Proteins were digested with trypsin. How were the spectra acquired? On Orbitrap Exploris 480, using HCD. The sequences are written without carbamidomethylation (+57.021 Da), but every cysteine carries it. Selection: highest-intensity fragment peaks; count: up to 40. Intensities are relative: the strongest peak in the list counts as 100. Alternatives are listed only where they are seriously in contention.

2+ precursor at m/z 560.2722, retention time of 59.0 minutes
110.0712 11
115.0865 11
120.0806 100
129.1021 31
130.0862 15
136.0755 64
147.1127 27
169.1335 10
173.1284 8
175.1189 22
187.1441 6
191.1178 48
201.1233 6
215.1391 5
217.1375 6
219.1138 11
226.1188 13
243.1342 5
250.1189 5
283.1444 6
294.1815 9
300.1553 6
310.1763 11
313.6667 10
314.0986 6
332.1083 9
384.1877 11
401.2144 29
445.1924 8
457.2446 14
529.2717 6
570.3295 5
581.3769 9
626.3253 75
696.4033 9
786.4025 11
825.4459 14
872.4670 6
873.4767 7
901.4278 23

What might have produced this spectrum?
1) AFDSEIFYK	99%

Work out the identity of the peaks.
* 120.08 = imm(F)
* 129.10 = y1-H2O
* 130.09 = y1-NH3
* 136.08 = imm(Y)
* 147.11 = y1
* 191.12 = a2
* 215.14 = int. EI-CO
* 219.11 = b2
* 243.13 = int. EI
* 310.18 = y2
* 314.10 = int. DSE-H2O
* 332.11 = int. DSE
* 445.19 = int. DSEI
* 457.24 = y3
* 570.33 = y4
* 786.40 = y6
* 901.43 = y7

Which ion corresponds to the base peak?
Assignment for m/z 120.0806: imm(F), i.e. the immonium ion of phenylalanine.

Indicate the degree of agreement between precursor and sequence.
By calculation the m/z is 560.2715, which means an error of +1.3 ppm.